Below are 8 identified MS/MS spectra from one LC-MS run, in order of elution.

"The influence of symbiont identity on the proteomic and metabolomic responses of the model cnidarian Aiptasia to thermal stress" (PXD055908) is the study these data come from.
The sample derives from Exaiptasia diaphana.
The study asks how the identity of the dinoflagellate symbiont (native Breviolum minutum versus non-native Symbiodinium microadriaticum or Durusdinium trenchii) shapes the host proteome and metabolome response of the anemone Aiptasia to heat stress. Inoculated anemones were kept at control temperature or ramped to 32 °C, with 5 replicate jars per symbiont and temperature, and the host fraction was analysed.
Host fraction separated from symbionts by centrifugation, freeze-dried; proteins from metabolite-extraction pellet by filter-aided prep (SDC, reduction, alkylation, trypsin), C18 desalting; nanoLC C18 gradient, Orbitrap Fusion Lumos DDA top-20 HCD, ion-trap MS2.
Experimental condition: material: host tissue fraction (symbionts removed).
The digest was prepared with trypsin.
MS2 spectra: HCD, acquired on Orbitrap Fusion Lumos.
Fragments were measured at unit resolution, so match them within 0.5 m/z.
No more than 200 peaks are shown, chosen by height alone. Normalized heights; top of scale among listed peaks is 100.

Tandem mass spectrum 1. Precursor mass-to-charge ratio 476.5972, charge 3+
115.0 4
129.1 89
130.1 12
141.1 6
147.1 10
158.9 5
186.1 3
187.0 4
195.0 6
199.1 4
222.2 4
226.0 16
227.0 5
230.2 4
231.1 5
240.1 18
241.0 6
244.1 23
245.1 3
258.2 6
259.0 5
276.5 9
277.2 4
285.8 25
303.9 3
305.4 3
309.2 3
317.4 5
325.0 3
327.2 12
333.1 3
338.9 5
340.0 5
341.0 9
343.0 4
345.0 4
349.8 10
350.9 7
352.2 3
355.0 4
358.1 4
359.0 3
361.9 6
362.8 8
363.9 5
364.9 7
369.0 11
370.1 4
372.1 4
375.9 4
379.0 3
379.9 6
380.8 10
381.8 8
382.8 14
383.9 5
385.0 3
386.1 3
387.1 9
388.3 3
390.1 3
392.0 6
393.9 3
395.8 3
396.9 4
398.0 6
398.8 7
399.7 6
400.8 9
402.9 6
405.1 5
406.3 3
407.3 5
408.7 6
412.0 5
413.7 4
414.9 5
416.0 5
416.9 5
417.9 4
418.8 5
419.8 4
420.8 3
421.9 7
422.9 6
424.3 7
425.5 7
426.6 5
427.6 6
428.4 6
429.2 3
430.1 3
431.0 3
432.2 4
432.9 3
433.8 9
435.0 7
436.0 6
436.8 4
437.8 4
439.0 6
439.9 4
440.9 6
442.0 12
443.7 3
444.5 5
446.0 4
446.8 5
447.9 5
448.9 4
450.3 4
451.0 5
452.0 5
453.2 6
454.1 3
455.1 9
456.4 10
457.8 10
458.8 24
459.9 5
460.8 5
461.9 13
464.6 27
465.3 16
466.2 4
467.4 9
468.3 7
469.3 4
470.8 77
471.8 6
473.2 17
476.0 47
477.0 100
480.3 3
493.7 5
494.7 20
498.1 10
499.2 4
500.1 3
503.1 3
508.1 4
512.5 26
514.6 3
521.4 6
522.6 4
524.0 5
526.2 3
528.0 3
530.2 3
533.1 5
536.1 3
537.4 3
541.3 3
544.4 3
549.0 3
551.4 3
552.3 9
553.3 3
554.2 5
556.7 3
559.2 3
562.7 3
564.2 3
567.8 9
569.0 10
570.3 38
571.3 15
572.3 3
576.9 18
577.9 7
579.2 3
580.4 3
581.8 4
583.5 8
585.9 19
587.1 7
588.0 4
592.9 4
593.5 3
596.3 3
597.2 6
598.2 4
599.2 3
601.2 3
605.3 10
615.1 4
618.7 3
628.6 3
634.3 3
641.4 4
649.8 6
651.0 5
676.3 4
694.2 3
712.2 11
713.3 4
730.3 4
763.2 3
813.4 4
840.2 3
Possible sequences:
1. EKEEVDKPTKPK - firm
Mods: none; Theoretical neutral mass: 1426.7668 Da; Matched intensity: 26%; Bonds covered: 8 of 11
Marked peaks:
129.1 y1-H2O
147.1 y1
240.1 b2-H2O
244.1 y2
285.8 y5^2
349.8 y6^2
369.0 b3-H2O
387.1 b3
388.3 b3 13C
433.8 y11^3
470.8 p-H2O^3
473.2 y4
498.1 b4-H2O
499.2 b4-H2O 13C
552.3 y5-H2O
553.3 y5-H2O 13C
570.3 y5
571.3 y5 13C
585.9 y10^2
730.3 b6

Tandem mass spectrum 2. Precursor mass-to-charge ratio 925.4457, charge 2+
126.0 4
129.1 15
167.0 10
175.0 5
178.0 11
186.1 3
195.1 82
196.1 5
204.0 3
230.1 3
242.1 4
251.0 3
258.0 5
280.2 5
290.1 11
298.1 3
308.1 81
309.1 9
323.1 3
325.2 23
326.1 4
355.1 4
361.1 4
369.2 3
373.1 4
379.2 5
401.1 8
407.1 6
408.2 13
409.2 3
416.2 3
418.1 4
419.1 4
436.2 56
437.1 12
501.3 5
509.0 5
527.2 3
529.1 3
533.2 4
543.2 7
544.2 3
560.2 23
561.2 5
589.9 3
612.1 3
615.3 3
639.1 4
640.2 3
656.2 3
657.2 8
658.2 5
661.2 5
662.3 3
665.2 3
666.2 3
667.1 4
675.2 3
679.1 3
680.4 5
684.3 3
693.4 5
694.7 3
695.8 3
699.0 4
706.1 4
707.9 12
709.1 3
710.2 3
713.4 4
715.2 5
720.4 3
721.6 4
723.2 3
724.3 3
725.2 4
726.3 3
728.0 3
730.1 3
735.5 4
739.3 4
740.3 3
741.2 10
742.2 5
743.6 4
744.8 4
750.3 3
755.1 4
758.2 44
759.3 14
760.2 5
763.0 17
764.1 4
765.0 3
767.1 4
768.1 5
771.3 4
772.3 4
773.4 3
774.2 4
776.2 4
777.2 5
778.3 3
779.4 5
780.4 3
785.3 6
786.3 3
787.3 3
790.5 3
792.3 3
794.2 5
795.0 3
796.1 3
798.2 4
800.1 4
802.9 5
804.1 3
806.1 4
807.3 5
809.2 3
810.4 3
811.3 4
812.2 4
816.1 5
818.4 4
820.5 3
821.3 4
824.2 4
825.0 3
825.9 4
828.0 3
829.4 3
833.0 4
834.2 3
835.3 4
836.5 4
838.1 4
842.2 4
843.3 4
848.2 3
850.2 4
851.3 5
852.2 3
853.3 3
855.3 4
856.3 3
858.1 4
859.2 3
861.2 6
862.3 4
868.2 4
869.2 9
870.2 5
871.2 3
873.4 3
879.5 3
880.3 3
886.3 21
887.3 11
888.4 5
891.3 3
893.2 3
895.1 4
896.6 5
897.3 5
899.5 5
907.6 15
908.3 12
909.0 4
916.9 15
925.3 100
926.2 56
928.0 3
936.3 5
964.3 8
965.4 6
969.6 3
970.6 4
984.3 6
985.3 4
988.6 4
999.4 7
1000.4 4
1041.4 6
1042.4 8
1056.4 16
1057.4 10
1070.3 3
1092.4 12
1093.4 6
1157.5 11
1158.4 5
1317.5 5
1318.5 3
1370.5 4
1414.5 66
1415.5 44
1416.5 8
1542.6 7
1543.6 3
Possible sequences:
1. GHLQPC[Carbamidomethyl]TGIQPTPQC[Carbamidomethyl]R - firm
Mods: carbamidomethylation on C6 and carbamidomethylation on C15; Theoretical neutral mass: 1848.8723 Da; Matched intensity: 46%; Bonds covered: 12 of 15
Marked peaks:
167.0 a2
175.0 y1
195.1 b2
280.2 a3
290.1 b3-H2O
308.1 b3
408.2 a4
418.1 b4-H2O
419.1 b4-NH3
436.2 b4
437.1 b4 13C
533.2 b5
560.2 y4
561.2 y4 13C
661.2 y5
665.2 a6
675.2 b6-H2O
707.9 y12^2
741.2 y6-NH3
742.2 y6-NH3 13C
758.2 y6
759.3 y6 13C
776.2 b7-H2O
777.2 b7-NH3
778.3 b7-NH3 13C
794.2 b7
795.0 b7 13C
851.3 b8
852.2 b8 13C
869.2 y7-NH3
870.2 y7-NH3 13C
886.3 y7
887.3 y7 13C
964.3 b9
965.4 b9 13C
999.4 y8
1000.4 y8 13C
1056.4 y9
1057.4 y9 13C
1092.4 b10
1093.4 b10 13C
1157.5 y10
1158.4 y10 13C
1317.5 y11
1318.5 y11 13C
1414.5 y12
1415.5 y12 13C
1542.6 y13
1543.6 y13 13C

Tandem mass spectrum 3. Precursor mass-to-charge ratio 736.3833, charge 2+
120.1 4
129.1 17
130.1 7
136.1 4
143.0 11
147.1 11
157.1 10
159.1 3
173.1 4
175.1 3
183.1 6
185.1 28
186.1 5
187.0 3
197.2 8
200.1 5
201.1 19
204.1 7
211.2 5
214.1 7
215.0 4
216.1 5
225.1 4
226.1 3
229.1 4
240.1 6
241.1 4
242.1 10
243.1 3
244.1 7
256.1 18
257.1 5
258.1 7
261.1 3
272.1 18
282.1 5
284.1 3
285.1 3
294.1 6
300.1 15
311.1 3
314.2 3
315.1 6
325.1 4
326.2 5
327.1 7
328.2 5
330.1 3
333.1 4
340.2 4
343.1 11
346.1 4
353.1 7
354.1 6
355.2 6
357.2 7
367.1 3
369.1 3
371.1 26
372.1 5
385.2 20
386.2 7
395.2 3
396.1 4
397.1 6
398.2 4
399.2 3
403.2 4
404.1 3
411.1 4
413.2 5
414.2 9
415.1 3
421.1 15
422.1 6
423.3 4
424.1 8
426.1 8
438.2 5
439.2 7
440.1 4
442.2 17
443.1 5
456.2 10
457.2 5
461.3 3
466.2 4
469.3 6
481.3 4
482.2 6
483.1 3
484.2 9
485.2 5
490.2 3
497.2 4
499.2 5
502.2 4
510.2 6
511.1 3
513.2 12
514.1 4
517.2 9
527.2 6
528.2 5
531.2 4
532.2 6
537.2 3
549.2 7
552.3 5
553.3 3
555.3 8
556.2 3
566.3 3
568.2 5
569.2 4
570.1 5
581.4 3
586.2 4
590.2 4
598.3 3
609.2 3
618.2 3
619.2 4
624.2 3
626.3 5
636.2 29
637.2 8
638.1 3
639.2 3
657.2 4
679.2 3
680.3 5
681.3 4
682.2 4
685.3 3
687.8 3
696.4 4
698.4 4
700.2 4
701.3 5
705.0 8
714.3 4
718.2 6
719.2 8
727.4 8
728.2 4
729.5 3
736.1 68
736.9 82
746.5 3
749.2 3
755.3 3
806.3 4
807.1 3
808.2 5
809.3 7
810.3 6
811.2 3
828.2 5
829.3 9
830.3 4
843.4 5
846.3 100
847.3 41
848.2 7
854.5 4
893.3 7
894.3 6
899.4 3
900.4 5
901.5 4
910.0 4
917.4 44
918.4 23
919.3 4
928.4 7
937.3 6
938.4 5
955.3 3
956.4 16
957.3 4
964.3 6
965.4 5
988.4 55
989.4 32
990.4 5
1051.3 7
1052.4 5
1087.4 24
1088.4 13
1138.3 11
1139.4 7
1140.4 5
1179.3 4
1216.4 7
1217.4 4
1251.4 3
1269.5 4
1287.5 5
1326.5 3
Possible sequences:
1. IAAEVAAPISQC[Carbamidomethyl]NK - firm
Mods: carbamidomethylation on C12; Theoretical neutral mass: 1470.7501 Da; Matched intensity: 38%; Bonds covered: 12 of 13
Marked peaks:
129.1 y1-H2O
147.1 y1
157.1 a2
185.1 b2
244.1 y2-NH3
256.1 b3
261.1 y2
367.1 b4-H2O
385.2 b4
386.2 b4 13C
421.1 y3
424.1 y7^2
456.2 a5
466.2 b5-H2O
484.2 b5
527.2 a6
531.2 y4-H2O
532.2 y4-NH3
537.2 b6-H2O
549.2 y4
555.3 b6
556.2 b6 13C
618.2 y5-H2O
626.3 b7
636.2 y5
637.2 y5 13C
749.2 y6
829.3 y7-NH3
830.3 y7-NH3 13C
846.3 y7
847.3 y7 13C
899.4 y8-H2O
900.4 y8-NH3
901.5 y8-NH3 13C
917.4 y8
918.4 y8 13C
988.4 y9
989.4 y9 13C
1087.4 y10
1088.4 y10 13C
1269.5 y12-H2O

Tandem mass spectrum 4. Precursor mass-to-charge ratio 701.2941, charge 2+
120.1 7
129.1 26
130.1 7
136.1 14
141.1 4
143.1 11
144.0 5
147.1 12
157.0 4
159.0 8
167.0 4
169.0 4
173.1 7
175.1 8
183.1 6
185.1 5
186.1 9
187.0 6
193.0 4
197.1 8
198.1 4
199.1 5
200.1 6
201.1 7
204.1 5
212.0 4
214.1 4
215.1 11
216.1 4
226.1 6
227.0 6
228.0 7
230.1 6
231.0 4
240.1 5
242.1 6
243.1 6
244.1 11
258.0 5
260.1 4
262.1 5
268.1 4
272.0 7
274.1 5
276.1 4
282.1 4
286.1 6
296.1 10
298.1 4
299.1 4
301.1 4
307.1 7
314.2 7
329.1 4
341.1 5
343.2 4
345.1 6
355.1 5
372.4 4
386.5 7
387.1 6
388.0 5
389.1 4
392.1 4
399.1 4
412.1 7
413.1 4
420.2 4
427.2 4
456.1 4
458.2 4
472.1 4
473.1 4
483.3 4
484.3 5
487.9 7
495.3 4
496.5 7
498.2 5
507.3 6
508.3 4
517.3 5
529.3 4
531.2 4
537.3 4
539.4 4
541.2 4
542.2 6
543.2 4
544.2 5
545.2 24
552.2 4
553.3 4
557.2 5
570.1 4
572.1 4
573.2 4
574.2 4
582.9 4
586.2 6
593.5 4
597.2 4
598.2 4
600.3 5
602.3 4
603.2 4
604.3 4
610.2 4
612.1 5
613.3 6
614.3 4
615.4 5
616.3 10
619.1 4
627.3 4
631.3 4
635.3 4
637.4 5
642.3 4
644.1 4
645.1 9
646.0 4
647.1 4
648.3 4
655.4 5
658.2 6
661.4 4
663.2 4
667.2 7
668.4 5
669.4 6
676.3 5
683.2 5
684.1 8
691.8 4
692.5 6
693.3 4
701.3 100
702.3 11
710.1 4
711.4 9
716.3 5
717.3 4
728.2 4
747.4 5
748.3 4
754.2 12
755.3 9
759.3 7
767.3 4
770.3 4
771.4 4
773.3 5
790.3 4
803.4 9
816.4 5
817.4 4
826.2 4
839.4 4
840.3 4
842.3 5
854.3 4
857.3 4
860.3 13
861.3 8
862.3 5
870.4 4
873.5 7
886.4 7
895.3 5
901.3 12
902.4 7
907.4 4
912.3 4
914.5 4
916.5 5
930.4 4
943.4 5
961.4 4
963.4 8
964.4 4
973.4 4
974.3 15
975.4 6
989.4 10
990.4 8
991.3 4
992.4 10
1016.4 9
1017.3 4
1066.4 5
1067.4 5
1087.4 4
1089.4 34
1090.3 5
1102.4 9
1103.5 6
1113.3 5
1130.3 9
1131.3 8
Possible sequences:
1. DGVNDFSC[Carbamidomethyl]SC[Carbamidomethyl]IK - good
Mods: carbamidomethylation on C8 and carbamidomethylation on C10; Theoretical neutral mass: 1400.5701 Da; Matched intensity: 13%; Bonds covered: 10 of 11
Marked peaks:
120.1 imm. F
129.1 y1-H2O
147.1 y1
173.1 b2
244.1 a3
260.1 y2
272.0 b3
420.2 y3
507.3 y4
667.2 y5
692.5 p-H2O^2
754.2 y6
895.3 b8
901.3 y7
902.4 y7 13C
1016.4 y8
1017.3 y8 13C
1130.3 y9
1131.3 y9 13C

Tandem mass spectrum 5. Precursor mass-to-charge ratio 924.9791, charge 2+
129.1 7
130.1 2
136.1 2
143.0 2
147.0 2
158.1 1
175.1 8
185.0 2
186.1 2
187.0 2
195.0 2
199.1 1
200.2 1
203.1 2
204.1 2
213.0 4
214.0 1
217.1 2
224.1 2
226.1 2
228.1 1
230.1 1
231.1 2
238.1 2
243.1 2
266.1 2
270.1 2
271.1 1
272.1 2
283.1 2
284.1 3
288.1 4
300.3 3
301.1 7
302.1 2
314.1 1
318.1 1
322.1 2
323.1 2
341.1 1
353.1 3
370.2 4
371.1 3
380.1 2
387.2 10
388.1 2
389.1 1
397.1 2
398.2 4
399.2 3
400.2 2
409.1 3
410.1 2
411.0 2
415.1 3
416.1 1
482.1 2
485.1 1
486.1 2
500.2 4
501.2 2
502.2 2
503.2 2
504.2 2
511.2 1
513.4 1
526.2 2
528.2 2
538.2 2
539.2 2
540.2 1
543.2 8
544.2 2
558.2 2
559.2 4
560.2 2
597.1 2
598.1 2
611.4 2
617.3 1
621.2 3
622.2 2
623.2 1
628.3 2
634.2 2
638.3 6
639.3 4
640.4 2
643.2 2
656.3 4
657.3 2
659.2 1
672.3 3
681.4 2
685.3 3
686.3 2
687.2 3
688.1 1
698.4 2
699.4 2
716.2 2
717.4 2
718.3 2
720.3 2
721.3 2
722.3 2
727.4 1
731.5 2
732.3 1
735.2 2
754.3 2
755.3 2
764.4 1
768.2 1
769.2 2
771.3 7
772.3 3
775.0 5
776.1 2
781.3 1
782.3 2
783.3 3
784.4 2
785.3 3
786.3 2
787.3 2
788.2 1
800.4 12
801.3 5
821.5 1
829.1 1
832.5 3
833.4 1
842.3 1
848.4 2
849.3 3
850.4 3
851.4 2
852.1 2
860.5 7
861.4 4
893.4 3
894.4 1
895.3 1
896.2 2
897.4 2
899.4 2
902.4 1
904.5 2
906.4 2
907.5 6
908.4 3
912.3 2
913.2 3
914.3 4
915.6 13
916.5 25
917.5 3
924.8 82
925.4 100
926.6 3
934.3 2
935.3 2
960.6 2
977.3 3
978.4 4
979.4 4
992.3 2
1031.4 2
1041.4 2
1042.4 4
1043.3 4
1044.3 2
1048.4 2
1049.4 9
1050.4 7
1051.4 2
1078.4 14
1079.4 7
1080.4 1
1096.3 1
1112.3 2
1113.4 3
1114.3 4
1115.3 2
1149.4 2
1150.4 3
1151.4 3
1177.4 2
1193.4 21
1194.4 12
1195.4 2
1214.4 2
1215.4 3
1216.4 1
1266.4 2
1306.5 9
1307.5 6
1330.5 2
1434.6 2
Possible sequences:
1. KGDNKIDYDQIGDVLR - firm
Mods: none; Theoretical neutral mass: 1847.9377 Da; Matched intensity: 30%; Bonds covered: 14 of 15
Marked peaks:
136.1 imm. Y
175.1 y1
270.1 y2-H2O
283.1 b3-H2O
284.1 b3-NH3
288.1 y2
301.1 b3
370.2 y3-NH3
387.2 y3
388.1 y3 13C
397.1 b4-H2O
398.2 b4-NH3
415.1 b4
502.2 y4
526.2 b5-NH3
543.2 b5
544.2 b5 13C
559.2 y5
560.2 y5 13C
628.3 a6
638.3 b6-H2O
656.3 b6
657.3 b6 13C
672.3 y6
754.3 b7-NH3
771.3 b7
772.3 b7 13C
775.0 y13^2
783.3 y7-NH3
800.4 y7
801.3 y7 13C
832.5 y14^2
897.4 y8-H2O
915.6 y8
934.3 b8
1031.4 b9-H2O
1049.4 b9
1050.4 b9 13C
1078.4 y9
1079.4 y9 13C
1177.4 b10
1193.4 y10
1194.4 y10 13C
1306.5 y11
1307.5 y11 13C

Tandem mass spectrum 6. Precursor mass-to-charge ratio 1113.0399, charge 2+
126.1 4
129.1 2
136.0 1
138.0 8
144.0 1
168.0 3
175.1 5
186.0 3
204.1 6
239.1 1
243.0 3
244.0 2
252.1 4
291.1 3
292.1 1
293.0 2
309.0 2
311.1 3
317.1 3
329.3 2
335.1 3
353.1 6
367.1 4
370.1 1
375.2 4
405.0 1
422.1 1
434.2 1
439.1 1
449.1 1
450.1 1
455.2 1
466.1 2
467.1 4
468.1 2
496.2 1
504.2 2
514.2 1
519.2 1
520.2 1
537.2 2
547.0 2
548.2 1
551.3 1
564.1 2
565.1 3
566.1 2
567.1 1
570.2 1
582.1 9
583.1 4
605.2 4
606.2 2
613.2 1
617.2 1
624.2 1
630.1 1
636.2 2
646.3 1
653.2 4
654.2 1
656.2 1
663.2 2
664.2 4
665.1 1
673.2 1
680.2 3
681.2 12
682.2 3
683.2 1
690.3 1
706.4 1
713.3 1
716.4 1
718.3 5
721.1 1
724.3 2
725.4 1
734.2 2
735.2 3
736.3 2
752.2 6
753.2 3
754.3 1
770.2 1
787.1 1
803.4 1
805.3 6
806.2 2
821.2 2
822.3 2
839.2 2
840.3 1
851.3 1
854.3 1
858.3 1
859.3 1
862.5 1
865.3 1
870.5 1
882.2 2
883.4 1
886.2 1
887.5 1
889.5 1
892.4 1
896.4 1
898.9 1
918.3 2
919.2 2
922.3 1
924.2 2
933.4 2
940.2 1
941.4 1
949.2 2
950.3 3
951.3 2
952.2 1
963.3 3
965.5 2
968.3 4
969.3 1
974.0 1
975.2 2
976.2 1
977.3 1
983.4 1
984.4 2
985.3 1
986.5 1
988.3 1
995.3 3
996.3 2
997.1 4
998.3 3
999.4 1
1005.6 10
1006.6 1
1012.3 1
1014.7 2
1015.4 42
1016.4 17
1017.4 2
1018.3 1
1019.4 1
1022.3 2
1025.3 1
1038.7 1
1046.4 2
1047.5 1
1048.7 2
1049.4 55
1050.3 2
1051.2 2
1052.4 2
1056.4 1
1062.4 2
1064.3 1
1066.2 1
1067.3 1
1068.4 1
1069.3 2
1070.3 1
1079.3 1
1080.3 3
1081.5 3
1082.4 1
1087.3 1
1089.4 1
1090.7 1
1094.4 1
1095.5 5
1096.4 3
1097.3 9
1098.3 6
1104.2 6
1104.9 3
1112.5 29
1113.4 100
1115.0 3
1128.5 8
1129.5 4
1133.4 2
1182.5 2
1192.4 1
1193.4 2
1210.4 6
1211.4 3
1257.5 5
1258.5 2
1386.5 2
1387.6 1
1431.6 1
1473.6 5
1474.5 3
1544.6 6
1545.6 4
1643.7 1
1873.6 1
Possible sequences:
1. NTHNDVASEEIPLSLTEAER - firm
Mods: none; Theoretical neutral mass: 2224.0608 Da; Matched intensity: 39%; Bonds covered: 17 of 19
Marked peaks:
175.1 y1
335.1 b3-H2O
353.1 b3
375.2 y3
439.1 a4
449.1 b4-H2O
467.1 b4
504.2 y4
564.1 b5-H2O
565.1 b5-NH3
582.1 b5
583.1 b5 13C
605.2 y5
606.2 y5 13C
653.2 a6
663.2 b6-H2O
664.2 b6-NH3
665.1 b6-NH3 13C
681.2 b6
682.2 b6 13C
718.3 y6
724.3 a7
734.2 b7-H2O
735.2 b7-NH3
736.3 b7-NH3 13C
752.2 b7
753.2 b7 13C
805.3 y7
806.2 y7 13C
821.2 b8-H2O
839.2 b8
840.3 b8 13C
918.3 y8
919.2 y8 13C
950.3 b9-H2O
968.3 b9
969.3 b9 13C
1005.6 y18^2
1015.4 y9
1016.4 y9 13C
1079.3 b10-H2O
1080.3 b10-NH3
1097.3 b10
1098.3 b10 13C
1104.2 p-H2O^2
1128.5 y10
1129.5 y10 13C
1192.4 b11-H2O
1193.4 b11-NH3
1210.4 b11
1211.4 b11 13C
1257.5 y11
1258.5 y11 13C
1386.5 y12
1387.6 y12 13C
1473.6 y13
1474.5 y13 13C
1544.6 y14
1545.6 y14 13C
1643.7 y15

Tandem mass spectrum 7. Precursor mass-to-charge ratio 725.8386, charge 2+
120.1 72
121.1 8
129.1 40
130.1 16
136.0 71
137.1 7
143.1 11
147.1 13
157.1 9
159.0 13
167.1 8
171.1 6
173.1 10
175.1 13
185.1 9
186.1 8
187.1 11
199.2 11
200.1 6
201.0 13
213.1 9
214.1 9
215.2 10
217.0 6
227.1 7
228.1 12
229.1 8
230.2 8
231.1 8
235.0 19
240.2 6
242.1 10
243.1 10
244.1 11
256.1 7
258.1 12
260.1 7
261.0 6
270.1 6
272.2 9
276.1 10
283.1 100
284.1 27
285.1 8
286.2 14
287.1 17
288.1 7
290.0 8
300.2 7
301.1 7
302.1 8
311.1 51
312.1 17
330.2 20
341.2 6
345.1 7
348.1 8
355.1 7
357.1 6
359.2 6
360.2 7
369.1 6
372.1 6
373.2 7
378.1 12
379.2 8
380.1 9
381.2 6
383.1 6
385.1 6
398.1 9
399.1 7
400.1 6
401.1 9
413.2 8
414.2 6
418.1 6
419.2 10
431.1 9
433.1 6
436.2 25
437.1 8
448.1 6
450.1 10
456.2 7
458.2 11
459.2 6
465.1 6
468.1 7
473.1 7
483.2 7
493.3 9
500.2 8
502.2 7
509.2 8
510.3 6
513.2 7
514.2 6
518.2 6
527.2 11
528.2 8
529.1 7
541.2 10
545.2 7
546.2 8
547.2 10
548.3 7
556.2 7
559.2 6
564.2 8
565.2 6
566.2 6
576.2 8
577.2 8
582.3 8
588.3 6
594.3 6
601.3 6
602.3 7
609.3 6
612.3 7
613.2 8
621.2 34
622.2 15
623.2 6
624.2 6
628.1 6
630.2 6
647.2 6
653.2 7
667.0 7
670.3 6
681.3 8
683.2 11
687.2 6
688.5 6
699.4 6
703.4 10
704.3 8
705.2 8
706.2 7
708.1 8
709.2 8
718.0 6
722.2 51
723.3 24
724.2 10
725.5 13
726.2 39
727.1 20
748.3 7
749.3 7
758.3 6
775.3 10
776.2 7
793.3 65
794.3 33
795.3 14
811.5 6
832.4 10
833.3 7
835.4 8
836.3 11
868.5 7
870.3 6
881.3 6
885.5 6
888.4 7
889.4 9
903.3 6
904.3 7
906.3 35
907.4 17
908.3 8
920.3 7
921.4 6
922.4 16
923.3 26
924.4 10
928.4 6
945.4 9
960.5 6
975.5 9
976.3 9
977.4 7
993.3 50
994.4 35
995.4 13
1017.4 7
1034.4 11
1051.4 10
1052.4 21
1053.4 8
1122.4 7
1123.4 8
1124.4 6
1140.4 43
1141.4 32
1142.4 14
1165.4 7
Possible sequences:
1. FYFSLATGQC[Carbamidomethyl]EK - firm
Mods: carbamidomethylation on C10; Theoretical neutral mass: 1449.6599 Da; Matched intensity: 36%; Bonds covered: 10 of 11
Marked peaks:
129.1 y1-H2O
136.0 imm. Y
147.1 y1
258.1 y2-H2O
276.1 y2
283.1 a2
311.1 b2
418.1 y3-H2O
436.2 y3
437.1 y3 13C
458.2 b3
527.2 b4-H2O
545.2 b4
564.2 y4
621.2 y5
622.2 y5 13C
722.2 y6
723.3 y6 13C
775.3 y7-H2O
793.3 y7
794.3 y7 13C
888.4 y8-H2O
889.4 y8-NH3
906.3 y8
907.4 y8 13C
976.3 y9-NH3
977.4 y9-NH3 13C
993.3 y9
994.4 y9 13C
1140.4 y10
1141.4 y10 13C

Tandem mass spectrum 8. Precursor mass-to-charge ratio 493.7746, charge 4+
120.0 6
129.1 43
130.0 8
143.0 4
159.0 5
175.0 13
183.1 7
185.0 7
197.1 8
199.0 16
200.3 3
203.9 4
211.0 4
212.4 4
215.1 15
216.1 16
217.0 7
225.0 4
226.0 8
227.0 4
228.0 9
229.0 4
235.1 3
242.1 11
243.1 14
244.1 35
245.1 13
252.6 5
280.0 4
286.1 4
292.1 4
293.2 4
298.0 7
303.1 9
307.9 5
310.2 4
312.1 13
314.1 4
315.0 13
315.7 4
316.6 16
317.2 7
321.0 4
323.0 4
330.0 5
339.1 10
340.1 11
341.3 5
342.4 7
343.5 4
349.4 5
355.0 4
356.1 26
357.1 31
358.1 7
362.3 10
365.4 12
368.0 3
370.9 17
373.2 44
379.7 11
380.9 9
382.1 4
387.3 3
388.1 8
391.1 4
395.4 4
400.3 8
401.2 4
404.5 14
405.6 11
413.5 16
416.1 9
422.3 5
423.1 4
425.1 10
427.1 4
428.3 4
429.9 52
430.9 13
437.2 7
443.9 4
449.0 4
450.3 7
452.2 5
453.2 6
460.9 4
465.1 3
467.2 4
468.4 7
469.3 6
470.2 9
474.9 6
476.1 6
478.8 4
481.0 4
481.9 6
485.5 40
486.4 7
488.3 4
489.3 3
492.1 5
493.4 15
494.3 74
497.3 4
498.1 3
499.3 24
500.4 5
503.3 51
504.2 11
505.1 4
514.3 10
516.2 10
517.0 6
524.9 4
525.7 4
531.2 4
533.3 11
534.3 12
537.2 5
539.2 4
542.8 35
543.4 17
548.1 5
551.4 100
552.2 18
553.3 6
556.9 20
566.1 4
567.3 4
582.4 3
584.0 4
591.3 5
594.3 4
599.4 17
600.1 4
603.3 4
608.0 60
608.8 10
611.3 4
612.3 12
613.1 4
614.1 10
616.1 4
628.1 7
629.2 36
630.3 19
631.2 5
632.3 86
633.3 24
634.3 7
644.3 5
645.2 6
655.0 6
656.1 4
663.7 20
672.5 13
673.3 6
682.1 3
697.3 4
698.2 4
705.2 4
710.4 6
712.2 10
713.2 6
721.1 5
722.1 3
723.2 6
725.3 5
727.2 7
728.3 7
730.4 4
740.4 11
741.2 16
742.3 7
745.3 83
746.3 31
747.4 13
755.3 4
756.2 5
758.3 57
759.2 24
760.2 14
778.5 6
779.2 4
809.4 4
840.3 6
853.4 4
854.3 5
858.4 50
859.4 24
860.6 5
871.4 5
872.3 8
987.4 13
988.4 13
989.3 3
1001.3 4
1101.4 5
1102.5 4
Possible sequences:
1. LKGTNDELNELLESLKR - firm
Mods: none; Theoretical neutral mass: 1971.0637 Da; Matched intensity: 39%; Bonds covered: 13 of 16
Marked peaks:
175.0 y1
242.1 b2
303.1 y2
315.0 b6^2
316.6 y5^2
373.2 y6^2
379.7 b7^2
400.3 b4
416.1 y3
429.9 y7^2
503.3 y4
504.2 y4 13C
514.3 b5
551.4 y9^2
608.0 y10^2
629.2 b6
630.3 b6 13C
632.3 y5
633.3 y5 13C
672.5 y11^2
741.2 b7-NH3
742.3 b7-NH3 13C
745.3 y6
746.3 y6 13C
758.3 b7
759.2 b7 13C
858.4 y7
859.4 y7 13C
871.4 b8